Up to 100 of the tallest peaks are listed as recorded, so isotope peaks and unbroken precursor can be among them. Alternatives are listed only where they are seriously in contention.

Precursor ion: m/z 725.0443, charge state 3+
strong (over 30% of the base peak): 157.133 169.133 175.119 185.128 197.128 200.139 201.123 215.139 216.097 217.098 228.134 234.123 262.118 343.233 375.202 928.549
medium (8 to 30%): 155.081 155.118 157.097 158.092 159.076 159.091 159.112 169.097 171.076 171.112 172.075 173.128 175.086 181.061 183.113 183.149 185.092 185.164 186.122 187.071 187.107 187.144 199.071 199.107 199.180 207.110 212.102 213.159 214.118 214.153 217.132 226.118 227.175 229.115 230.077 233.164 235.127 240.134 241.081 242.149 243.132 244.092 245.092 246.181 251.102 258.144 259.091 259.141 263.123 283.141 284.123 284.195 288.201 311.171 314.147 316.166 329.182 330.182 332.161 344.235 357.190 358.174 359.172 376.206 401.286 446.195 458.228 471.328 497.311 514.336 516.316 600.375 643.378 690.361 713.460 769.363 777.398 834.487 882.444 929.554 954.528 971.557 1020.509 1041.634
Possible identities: none found
Precursor neutral mass: 2172.111 Da

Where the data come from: Digestion protease: trypsin. Dissociation method: HCD.